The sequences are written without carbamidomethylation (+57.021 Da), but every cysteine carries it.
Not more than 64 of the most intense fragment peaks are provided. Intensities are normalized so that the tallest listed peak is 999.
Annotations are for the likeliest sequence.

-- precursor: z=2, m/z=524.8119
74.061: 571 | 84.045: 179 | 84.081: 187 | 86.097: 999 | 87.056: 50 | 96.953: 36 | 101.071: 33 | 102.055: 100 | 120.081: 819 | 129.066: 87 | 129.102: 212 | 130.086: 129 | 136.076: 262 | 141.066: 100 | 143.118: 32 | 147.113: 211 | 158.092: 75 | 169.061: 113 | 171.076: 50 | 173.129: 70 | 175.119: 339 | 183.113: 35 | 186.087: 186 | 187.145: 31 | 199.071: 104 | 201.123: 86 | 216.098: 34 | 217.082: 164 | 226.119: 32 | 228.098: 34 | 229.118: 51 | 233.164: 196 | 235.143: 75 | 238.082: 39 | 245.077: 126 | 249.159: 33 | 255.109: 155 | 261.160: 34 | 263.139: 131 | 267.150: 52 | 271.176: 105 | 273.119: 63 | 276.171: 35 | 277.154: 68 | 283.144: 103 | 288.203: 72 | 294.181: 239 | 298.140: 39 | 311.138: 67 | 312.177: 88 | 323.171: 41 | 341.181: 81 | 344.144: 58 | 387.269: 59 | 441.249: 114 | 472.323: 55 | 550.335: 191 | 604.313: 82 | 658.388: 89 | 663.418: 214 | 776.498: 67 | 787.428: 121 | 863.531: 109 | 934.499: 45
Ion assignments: y1 +R = 175.119, y2 +I = 288.203, y3 +V = 387.269, y4 +Y = 550.335, y5 +L = 663.418, y6 +L = 776.498, y7 +S = 863.531, b2 +AN = 186.087, b3 +S = 273.119, y2-NH3 = 271.176, b2-NH3 = 169.061, b3-H2O = 255.109, a2 = 158.092, Imm-L/I = 86.097, Imm-N = 87.056, Imm-Y = 136.076
Interpretation: ANSLLYVIR - 99%
Chemical formula: C48H81N13O13
Mass error: +1.5 ppm
Share of listed intensity explained: 36%
Backbone bonds with an ion: 7 of 8
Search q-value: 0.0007
Residues whose order the peaks leave open: A1-N2

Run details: Proteolysis was carried out with trypsin. Fragmentation method: HCD.